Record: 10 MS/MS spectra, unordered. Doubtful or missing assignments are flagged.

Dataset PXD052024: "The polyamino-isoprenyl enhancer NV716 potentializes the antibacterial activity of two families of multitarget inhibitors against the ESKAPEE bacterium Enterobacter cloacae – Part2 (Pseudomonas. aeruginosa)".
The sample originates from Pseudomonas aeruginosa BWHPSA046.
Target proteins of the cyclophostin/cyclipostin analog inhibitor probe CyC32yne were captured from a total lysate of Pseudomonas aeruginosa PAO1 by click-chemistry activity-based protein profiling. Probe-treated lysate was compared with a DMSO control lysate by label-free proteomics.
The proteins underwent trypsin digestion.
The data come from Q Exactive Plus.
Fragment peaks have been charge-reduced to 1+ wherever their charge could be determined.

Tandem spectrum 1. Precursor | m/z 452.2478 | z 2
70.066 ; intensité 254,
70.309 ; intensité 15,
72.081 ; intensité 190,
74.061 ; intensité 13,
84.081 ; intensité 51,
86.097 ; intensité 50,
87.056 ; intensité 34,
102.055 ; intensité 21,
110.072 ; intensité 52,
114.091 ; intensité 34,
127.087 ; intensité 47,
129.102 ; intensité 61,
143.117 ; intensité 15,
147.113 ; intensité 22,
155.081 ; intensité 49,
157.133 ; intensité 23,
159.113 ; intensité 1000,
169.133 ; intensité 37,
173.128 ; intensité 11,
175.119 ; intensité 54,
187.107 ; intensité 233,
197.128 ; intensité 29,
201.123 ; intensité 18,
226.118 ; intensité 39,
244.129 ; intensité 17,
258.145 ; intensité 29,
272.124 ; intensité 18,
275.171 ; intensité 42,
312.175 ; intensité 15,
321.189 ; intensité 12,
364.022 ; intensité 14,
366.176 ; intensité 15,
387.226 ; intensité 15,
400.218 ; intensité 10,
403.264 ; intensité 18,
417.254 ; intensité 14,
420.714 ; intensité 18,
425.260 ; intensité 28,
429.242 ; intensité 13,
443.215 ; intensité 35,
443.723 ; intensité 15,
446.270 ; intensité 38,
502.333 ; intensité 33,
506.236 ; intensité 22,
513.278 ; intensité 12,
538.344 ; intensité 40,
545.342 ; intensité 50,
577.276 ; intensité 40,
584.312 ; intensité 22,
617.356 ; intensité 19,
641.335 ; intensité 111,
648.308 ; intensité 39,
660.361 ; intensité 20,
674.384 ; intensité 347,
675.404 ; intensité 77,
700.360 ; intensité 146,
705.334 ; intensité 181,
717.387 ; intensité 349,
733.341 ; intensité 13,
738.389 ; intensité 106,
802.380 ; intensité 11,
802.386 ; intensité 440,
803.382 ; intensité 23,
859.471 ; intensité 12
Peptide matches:
1. SVGDVK[Carbamyl]QK, highly likely
Interpreted peaks: 72.081: Imm-V, 84.081: Imm-K-NH3, 129.102: y1-H2O, 147.113: y1, 159.113: a2, 187.107: b2, 226.118: b3-H2O, 244.129: b3, 258.145: y2-NH3, 272.124: int. VGD, 275.171: y2, 400.218: y7-NH3^2, 429.242: y3-NH3, 446.270: y3, 545.342: y4, 660.361: y5, 700.360: y6-NH3, 717.387: y6

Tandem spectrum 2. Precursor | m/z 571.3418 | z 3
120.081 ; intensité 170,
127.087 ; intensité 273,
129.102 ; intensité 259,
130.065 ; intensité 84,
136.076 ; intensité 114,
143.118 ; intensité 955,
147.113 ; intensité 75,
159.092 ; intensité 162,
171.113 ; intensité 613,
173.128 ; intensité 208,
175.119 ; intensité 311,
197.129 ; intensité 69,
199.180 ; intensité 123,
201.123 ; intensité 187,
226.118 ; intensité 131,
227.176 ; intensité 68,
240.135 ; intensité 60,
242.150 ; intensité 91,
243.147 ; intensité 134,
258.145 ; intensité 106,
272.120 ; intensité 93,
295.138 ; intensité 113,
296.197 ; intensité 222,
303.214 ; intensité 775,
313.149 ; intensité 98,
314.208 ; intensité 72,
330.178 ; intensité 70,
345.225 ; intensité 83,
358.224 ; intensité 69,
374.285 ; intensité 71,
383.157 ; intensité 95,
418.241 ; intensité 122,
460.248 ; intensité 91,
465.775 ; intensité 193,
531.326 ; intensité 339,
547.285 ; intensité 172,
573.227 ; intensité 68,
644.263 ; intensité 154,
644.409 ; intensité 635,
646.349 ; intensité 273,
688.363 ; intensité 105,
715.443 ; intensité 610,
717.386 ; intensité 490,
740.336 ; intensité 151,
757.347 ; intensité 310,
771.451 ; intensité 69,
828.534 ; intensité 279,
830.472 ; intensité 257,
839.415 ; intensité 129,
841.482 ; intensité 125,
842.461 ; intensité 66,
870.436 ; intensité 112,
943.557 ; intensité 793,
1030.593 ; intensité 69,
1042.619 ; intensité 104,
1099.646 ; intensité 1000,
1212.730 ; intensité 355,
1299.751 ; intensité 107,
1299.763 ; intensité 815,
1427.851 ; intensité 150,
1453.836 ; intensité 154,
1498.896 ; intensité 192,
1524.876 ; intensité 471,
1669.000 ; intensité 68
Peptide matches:
1. AVAK[Carbamyl]SLGVDLAIIDKR, highly likely
Interpreted peaks: 143.118: a2, 171.113: b2, 173.128: int. SL-CO, 175.119: y1, 199.180: int. II-CO, 201.123: int. SL, 227.176: int. II, 240.135: int. SLG-H2O, 242.150: b3, 243.147: int. AK[Carbamyl], 258.145: int. SLG, 303.214: y2, 330.178: int. AK[Carbamyl]S, 358.224: y6^2, 418.241: y3, 531.326: y4, 644.409: y5, 715.443: y6, 771.451: y14^2, 828.534: y7, 943.557: y8, 1042.619: y9, 1099.646: y10, 1212.730: y11, 1299.763: y12, 1453.836: y13-NH3, 1524.876: y14-NH3

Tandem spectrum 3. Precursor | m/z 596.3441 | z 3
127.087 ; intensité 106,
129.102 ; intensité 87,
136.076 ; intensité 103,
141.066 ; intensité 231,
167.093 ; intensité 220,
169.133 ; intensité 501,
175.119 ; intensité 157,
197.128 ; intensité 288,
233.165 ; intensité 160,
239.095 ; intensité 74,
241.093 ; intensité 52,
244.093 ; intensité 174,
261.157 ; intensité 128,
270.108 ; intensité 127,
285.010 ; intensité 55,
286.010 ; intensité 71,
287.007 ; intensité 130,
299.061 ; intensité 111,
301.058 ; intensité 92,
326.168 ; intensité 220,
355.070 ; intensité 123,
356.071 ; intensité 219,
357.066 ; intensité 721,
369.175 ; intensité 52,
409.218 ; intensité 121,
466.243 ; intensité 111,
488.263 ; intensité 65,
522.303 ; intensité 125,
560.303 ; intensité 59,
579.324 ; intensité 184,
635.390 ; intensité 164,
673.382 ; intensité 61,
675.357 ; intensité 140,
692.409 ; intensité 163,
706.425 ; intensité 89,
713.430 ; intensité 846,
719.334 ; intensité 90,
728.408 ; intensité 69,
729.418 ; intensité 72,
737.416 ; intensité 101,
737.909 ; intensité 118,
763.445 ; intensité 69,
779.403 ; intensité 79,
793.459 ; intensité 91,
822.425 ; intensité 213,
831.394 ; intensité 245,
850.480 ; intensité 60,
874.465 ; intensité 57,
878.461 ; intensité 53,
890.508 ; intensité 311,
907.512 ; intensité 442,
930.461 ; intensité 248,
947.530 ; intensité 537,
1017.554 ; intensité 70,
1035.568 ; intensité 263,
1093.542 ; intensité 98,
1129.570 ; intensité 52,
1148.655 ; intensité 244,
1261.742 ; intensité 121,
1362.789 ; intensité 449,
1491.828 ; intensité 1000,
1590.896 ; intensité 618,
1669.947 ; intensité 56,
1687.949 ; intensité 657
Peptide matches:
1. VPVETLIQH[Carbamidomethyl]PVTQLR, more likely than not
Interpreted peaks: 169.133: a2, 175.119: y1, 197.128: b2, 673.382: y11-NH3^2, 713.430: y6, 737.416: y12-H2O^2, 737.909: y12-NH3^2, 907.512: y7, 1017.554: y8-H2O, 1035.568: y8, 1148.655: y9, 1261.742: y10, 1362.789: y11, 1491.828: y12, 1590.896: y13, 1669.947: y14-H2O, 1687.949: y14

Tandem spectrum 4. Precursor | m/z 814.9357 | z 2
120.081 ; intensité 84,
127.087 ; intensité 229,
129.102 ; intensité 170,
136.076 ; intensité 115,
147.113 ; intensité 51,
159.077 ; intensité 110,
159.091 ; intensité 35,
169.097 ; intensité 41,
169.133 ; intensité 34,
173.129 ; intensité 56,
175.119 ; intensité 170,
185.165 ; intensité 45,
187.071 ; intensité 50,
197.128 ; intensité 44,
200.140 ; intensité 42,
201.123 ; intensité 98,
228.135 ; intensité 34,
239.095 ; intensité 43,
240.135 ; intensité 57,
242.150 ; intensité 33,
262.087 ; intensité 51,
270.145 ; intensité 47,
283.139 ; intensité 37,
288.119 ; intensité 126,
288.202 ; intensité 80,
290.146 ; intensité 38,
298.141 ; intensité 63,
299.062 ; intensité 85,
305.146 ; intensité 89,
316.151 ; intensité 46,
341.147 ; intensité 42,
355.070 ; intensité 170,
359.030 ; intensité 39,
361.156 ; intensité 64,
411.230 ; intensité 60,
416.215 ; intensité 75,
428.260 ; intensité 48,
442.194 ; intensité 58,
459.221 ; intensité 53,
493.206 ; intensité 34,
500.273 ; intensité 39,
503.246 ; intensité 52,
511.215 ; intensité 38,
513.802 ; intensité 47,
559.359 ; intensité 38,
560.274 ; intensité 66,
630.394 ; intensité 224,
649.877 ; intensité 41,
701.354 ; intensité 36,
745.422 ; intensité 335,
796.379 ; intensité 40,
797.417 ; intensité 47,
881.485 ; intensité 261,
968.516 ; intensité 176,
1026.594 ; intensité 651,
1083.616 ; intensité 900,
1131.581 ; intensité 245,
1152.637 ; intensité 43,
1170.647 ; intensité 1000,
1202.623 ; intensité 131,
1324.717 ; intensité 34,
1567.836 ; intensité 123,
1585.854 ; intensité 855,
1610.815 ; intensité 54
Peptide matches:
1. TGEK[Carbamyl]SGPLADATAVLR, highly likely
Interpreted peaks: 159.077: b2, 175.119: y1, 187.071: int. GE, 288.119: b3, 288.202: y2, 442.194: b4-NH3, 459.221: b4, 513.802: y10^2, 559.359: y5, 630.394: y6, 745.422: y7, 796.379: b8-NH3, 1026.594: y10, 1083.616: y11, 1152.637: y12-H2O, 1170.647: y12, 1324.717: y13-NH3

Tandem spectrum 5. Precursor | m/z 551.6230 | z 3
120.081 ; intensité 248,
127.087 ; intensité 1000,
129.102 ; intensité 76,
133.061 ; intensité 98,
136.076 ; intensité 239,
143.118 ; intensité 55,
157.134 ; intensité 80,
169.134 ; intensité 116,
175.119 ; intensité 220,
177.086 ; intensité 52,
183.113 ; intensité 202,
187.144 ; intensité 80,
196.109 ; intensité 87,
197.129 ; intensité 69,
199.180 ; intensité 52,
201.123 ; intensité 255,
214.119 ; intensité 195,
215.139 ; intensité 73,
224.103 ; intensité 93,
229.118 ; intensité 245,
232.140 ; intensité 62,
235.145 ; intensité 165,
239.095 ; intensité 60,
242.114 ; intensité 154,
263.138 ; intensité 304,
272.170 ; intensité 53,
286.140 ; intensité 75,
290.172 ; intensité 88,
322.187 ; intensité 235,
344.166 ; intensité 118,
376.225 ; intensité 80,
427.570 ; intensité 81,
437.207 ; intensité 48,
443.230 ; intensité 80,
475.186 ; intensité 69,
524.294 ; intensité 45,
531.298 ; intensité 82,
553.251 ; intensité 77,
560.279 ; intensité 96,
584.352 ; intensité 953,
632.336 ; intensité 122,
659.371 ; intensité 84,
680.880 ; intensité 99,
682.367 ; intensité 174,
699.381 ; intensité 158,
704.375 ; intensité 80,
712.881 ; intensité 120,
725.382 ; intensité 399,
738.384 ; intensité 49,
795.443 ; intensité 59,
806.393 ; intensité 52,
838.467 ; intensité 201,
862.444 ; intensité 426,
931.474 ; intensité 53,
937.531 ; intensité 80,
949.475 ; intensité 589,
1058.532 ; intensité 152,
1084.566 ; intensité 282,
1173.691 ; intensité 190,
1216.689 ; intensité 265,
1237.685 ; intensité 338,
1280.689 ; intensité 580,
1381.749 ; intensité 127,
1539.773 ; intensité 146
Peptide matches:
1. LDGSPVM[Oxidation]VIGHQK[Carbamyl]GR, highly likely
Interpreted peaks: 175.119: y1, 201.123: a2, 224.103: int. GSP-H2O, 229.118: b2, 232.140: y2, 242.114: int. GSP, 286.140: b3, 344.166: int. PVM[Oxidation], 443.230: int. PVM[Oxidation]V, 531.298: y4, 632.336: y11-NH3^2, 680.880: y13-CH4SO^2, 712.881: y13^2, 725.382: y6, 838.467: y7, 937.531: y8, 1084.566: y9, 1216.689: y11-CH4SO, 1280.689: y11, 1539.773: y14

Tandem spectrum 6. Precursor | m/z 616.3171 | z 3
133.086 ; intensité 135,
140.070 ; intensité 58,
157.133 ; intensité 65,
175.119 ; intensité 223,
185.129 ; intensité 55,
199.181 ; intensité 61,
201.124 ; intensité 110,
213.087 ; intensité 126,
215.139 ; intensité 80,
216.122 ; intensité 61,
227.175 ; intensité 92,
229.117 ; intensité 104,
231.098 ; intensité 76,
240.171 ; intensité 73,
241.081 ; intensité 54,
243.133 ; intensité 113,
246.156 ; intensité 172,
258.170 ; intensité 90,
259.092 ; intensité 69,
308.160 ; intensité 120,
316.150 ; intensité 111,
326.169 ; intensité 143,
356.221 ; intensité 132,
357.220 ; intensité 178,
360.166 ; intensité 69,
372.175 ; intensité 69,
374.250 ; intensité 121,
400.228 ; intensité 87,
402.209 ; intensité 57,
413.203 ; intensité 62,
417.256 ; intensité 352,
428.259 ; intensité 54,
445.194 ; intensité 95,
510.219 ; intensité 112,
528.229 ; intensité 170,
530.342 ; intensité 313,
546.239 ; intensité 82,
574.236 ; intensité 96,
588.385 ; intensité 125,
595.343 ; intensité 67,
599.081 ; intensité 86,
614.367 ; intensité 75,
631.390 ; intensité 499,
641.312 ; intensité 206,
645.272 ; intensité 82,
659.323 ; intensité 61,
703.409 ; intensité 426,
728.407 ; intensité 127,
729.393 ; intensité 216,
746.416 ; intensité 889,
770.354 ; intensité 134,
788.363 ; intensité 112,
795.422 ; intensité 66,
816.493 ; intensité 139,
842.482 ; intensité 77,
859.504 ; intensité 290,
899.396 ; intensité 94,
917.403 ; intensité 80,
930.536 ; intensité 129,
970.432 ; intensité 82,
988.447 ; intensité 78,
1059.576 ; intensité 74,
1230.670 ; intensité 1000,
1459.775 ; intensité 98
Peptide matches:
1. ETISDLEEALDTLK[Carbamyl]AR, highly likely
Interpreted peaks: 157.133: int. AL-CO, 175.119: y1, 185.129: int. AL, 201.124: int. IS, 213.087: b2-H2O, 215.139: int. TI, 229.117: int. DL, 231.098: b2, 241.081: int. EE-H2O, 243.133: int. LE, 246.156: y2, 259.092: int. EE, 316.150: int. ISD, 326.169: b3-H2O, 372.175: int. LEE, 400.228: y3-NH3, 413.203: b4-H2O, 417.256: y3, 445.194: int. SDLE, 528.229: b5-H2O, 530.342: y4, 546.239: b5, 614.367: y5-NH3, 631.390: y5, 641.312: b6-H2O, 659.323: b6, 728.407: y6-H2O, 729.393: y6-NH3, 746.416: y6, 770.354: b7-H2O, 788.363: b7, 842.482: y7-NH3, 859.504: y7, 899.396: b8-H2O, 917.403: b8, 930.536: y8, 970.432: b9-H2O, 988.447: b9, 1059.576: y9

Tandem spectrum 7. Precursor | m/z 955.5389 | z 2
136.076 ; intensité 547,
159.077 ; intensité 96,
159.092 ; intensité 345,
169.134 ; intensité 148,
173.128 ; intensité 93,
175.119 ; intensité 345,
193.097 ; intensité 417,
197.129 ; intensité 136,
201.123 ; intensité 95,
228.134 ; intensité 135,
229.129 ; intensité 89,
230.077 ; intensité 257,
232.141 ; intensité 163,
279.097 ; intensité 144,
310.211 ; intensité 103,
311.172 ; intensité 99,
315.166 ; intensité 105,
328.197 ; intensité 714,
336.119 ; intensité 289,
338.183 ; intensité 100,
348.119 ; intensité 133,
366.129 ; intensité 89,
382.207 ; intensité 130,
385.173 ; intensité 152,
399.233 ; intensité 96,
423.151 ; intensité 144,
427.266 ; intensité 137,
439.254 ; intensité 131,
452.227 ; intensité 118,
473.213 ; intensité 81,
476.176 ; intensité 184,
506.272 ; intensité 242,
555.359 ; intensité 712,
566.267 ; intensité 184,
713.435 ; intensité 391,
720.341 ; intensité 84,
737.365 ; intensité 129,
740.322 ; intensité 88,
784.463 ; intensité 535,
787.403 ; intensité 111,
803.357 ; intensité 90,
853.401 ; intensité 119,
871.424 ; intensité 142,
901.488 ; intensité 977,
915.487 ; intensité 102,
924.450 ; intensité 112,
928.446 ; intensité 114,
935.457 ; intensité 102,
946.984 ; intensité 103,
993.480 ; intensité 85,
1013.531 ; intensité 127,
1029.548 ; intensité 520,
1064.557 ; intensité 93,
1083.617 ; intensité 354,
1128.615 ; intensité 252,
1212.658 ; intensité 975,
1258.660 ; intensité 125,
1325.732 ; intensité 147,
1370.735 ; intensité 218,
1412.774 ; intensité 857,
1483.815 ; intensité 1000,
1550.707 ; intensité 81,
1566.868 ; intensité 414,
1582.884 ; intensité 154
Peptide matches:
1. VGK[Carbamyl]VASLEEGLAGTPLLGR, highly likely
Interpreted peaks: 159.077: int. AS, 173.128: int. SL-CO, 175.119: y1, 201.123: int. SL, 229.129: int. GK[Carbamyl], 232.141: y2, 311.172: b3-NH3, 328.197: b3, 399.233: int. GK[Carbamyl]VA, 427.266: b4, 555.359: y5, 713.435: y7, 784.463: y8, 1013.531: b10, 1083.617: y11, 1212.658: y12, 1325.732: y13, 1412.774: y14, 1483.815: y15, 1582.884: y16

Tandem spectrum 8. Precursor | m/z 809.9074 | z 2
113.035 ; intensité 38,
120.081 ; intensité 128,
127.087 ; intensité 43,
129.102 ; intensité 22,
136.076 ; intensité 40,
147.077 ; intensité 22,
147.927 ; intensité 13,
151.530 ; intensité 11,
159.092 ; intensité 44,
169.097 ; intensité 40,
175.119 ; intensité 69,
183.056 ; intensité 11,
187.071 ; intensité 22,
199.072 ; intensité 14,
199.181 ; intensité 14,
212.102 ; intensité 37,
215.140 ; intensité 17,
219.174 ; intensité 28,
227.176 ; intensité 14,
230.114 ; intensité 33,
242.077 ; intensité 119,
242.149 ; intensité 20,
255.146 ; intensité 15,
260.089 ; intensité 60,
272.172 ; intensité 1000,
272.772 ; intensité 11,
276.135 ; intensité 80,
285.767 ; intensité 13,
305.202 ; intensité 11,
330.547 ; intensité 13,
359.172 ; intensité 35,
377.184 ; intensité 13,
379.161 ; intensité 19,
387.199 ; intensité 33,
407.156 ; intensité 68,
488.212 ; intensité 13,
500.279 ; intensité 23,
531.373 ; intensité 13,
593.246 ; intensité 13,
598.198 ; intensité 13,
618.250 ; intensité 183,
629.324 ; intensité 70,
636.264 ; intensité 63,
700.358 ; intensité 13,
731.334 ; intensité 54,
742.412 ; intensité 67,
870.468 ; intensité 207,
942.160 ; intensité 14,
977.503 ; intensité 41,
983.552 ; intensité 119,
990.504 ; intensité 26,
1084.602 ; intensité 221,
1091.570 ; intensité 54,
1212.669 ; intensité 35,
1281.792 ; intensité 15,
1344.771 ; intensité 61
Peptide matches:
1. [Carbamyl]-SEFQTIQLEIDPR, highly likely
Interpreted peaks: 120.081: Imm-F, 175.119: y1, 212.102: int. QT-H2O, 215.140: int. TI, 230.114: int. QT, 242.077: b2-H2O, 242.149: int. IQ, 255.146: y2-NH3, 260.089: b2, 272.172: y2, 276.135: int. FQ, 359.172: int. FQT-H2O, 377.184: int. FQT, 379.161: a3, 387.199: y3, 407.156: b3, 500.279: y4, 618.250: b5-H2O, 629.324: y5, 636.264: b5, 731.334: b6-H2O, 742.412: y6, 870.468: y7, 983.552: y8, 1084.602: y9, 1212.669: y10

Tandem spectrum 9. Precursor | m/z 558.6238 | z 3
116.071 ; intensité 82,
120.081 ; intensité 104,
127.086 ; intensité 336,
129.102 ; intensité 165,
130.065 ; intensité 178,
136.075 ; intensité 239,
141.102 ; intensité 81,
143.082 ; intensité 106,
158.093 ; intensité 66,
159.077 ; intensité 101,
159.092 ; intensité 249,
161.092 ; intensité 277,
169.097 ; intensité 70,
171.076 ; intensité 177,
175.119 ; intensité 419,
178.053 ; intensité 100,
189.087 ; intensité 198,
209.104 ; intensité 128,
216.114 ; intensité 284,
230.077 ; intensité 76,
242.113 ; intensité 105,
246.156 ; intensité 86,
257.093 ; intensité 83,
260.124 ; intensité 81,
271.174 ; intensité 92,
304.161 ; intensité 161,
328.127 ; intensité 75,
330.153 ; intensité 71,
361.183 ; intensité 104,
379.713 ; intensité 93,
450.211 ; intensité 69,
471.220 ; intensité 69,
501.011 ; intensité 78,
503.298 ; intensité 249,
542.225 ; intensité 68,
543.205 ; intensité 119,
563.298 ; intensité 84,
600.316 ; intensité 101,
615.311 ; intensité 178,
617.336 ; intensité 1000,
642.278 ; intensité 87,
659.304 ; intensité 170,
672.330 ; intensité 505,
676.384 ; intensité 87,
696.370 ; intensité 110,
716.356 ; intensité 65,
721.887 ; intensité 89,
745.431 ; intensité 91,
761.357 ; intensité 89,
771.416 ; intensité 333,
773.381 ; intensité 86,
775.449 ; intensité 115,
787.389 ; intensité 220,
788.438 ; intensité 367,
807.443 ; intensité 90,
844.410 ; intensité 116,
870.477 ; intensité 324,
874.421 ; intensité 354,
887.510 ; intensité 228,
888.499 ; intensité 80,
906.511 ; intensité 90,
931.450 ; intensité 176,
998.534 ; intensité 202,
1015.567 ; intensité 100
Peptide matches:
1. TSAADNVQVK[Carbamyl]NGGTIR, highly likely
Interpreted peaks: 143.082: int. AA, 158.093: y1-NH3, 159.077: int. SA, 161.092: a2, 171.076: b2-H2O, 175.119: y1, 189.087: b2, 230.077: int. DN, 242.113: b3-H2O, 260.124: b3, 271.174: y2-NH3, 503.298: y5, 542.225: b6-H2O, 543.205: b6-NH3, 600.316: y6-NH3, 617.336: y6, 642.278: b7-NH3, 659.304: b7, 771.416: y7-NH3, 788.438: y7, 870.477: y8-NH3, 887.510: y8, 998.534: y9-NH3, 1015.567: y9

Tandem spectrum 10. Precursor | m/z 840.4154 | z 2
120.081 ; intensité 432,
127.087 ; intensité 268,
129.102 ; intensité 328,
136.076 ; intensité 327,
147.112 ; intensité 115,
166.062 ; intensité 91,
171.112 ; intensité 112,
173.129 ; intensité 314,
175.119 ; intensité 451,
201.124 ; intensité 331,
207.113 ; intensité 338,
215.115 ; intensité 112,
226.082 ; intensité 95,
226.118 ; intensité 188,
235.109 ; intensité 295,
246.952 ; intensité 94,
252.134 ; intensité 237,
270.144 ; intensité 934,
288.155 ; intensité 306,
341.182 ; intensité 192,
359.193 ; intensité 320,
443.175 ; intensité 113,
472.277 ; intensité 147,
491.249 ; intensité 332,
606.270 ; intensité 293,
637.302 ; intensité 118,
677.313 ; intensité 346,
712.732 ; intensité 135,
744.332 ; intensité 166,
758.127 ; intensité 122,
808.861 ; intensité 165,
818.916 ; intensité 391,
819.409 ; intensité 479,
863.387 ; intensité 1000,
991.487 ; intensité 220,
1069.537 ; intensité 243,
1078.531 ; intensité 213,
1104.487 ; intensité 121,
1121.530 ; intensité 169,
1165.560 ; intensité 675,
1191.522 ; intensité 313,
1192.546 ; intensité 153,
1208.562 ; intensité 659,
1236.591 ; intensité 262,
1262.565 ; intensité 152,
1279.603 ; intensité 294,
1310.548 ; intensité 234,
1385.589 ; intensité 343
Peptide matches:
1. LSSLASSK[Carbamyl]WADTGGEK, highly likely
Interpreted peaks: 129.102: y1-H2O, 147.112: y1, 173.129: a2, 201.124: b2, 270.144: b3-H2O, 288.155: b3, 359.193: int. SSLA, 472.277: b5, 491.249: y5, 606.270: y6, 637.302: b12-NH3^2, 677.313: y7, 863.387: y8, 1104.487: y10-NH3, 1121.530: y10, 1191.522: y11-NH3, 1208.562: y11, 1262.565: y12-NH3, 1279.603: y12